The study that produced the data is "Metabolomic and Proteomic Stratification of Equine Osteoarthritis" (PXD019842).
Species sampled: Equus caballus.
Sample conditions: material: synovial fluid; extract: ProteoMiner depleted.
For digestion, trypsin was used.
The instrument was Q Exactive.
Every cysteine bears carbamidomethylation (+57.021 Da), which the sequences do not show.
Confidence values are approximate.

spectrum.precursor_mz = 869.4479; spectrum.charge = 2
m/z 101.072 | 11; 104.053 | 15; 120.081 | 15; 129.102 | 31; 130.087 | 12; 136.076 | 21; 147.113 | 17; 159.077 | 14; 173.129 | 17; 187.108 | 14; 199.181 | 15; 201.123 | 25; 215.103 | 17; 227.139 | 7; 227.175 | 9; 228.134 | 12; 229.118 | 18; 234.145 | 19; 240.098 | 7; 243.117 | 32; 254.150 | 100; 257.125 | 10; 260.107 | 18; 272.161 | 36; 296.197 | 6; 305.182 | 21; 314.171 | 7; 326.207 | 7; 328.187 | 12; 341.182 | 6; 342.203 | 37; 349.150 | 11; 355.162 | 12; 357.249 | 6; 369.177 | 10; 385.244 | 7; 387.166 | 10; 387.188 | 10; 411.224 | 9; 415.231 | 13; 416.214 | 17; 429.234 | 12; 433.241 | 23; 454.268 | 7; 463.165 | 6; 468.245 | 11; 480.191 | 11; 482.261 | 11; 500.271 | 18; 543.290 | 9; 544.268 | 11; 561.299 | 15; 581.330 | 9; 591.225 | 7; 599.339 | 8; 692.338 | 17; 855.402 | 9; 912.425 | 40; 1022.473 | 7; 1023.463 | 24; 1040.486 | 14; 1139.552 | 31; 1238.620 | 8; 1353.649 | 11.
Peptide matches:
#1 ASLLDVVQGYMQQASK (0.99)
Calculated mass: 1736.8767 Da; Share of listed intensity explained: 84%; Cleavages seen: 14 of 15
Fragment assignments: 101.07 is immonium Q, 104.05 is immonium M, 129.10 is y(1)-H2O+, 130.09 is y(1)-NH3+, 136.08 is immonium Y, 147.11 is y(1)+, 159.08 is b(2)+, 173.13 is internal SL-CO, 187.11 is internal DV-CO, 199.18 is internal LL-CO, 201.12 is internal SL, 215.10 is internal DV, 227.18 is internal LL, 228.13 is internal VQ, 229.12 is internal LD, 234.15 is y(2)+, 254.15 is b(3)-H2O+, 257.13 is internal QQ, 260.11 is internal MQ, 272.16 is b(3)+, 305.18 is y(3)+, 314.17 is internal DVV, 328.19 is internal LDV, 342.20 is internal LLD, 349.15 is internal QGY, 357.25 is a(4)+, 385.24 is b(4)+, 415.23 is y(4)-H2O+, 416.21 is y(4)-NH3+, 429.23 is internal SLLD, 433.24 is y(4)+, 480.19 is internal QGYM, 482.26 is b(5)-H2O+, 500.27 is b(5)+, 543.29 is y(5)-H2O+, 544.27 is y(5)-NH3+, 561.30 is y(5)+, 581.33 is b(6)-H2O+, 599.34 is b(6)+, 692.34 is y(6)+, 855.40 is y(7)+, 912.43 is y(8)+, 1022.47 is y(9)-H2O+, 1023.46 is y(9)-NH3+, 1040.49 is y(9)+, 1139.55 is y(10)+, 1238.62 is y(11)+, 1353.65 is y(12)+